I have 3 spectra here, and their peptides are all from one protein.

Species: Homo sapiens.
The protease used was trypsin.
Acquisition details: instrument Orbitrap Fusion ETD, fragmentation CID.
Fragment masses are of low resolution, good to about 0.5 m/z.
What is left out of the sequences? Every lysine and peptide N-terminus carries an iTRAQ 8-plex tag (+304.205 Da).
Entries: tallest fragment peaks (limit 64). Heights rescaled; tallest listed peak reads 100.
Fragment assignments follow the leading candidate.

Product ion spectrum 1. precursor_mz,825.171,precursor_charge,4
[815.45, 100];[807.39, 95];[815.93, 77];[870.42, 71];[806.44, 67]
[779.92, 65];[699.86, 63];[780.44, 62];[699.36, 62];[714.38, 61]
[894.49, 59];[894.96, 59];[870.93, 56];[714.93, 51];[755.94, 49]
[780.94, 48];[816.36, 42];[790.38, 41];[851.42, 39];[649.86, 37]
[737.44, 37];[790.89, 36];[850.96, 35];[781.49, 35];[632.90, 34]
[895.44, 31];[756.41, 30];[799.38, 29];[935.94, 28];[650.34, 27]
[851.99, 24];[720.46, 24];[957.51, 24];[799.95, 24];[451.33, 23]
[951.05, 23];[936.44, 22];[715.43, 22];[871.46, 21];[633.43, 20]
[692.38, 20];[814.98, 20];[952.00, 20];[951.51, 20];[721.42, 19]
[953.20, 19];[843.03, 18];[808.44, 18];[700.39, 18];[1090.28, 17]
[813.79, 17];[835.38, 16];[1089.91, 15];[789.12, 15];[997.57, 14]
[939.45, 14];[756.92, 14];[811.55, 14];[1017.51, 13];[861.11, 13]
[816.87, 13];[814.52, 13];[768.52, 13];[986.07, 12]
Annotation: b14 2+ (870.42); y4 (806.44); b10 2+ (699.36); y13 2+ (894.49); b11 2+ (755.94); y12 2+ (851.42); b9 2+ (649.86); b12 2+ (799.38); b15 2+ (935.94); b6 (957.51); y1 (451.33); y14 2+ (951.05); b13 2+ (835.38); b6-H2O (939.45); b16 2+ (1017.51)
Candidates, best first:
1. HGEEVTPEDVLSAAMYPDVFAHFK (firm)

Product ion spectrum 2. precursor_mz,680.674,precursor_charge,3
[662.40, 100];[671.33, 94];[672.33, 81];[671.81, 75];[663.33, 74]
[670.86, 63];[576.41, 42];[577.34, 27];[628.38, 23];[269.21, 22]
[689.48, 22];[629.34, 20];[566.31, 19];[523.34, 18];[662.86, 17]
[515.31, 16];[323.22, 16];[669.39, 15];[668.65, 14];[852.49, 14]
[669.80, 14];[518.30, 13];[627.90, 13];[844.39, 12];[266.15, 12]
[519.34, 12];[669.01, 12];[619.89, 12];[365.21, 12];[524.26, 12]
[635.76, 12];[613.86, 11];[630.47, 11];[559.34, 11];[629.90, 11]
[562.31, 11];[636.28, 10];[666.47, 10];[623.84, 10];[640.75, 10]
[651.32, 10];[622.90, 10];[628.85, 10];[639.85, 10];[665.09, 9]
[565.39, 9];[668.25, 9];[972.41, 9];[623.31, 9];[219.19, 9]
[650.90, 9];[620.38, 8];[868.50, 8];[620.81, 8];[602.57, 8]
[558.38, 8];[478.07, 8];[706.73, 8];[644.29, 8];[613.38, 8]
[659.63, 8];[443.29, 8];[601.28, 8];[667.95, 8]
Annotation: b3 (576.41); y5 (628.38); b4 (689.48); b5 (852.49); y7 (844.39); y6 2+ (365.21); y8 (972.41); b3-H2O (558.38); y3 (443.29)
Candidates, best first:
1. TVAIYSEQDTGQMHR (firm)

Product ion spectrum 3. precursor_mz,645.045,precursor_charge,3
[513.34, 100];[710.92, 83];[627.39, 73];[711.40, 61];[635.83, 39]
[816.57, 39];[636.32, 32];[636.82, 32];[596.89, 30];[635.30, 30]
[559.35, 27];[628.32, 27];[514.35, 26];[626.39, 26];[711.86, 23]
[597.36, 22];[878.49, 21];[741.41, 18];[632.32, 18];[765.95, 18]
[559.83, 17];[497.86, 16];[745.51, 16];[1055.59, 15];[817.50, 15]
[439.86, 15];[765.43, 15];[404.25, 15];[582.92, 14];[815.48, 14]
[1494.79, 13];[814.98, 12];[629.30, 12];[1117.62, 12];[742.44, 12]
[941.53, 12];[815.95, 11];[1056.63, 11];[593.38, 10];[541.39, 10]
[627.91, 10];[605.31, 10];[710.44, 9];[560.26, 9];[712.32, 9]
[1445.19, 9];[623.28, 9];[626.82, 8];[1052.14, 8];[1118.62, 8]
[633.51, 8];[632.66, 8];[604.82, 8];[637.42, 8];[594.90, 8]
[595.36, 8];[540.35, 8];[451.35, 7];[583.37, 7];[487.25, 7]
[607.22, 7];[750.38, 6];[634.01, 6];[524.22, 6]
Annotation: y4 (513.34); b11 2+ (710.92); b5 (816.57); b9 2+ (596.89); y10 2+ (559.35); y5 (628.32); y4 isotope (514.35); y7 (878.49); y6 (741.41); b3 (632.32); b4 (745.51); b8 (1055.59); b5 isotope (817.50); y7 2+ (439.86); y14 2+ (765.43); b1 (404.25); y5 isotope (629.30); y10 (1117.62); b8 isotope (1056.63); y10 isotope (1118.62); y11 2+ (594.90); b12-H2O 2+ (750.38)
Candidates, best first:
1. VVEIAPAAHLDPQLR (firm)

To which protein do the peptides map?
Pyruvate carboxylase, mitochondrial (PC, P11498).

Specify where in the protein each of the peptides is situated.
TVAIYSEQDTGQMHR (63-77), VVEIAPAAHLDPQLR (274-288), HGEEVTPEDVLSAAMYPDVFAHFK (998-1021).

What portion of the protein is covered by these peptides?
They cover 5% of the protein, 54 of its 1178 residues.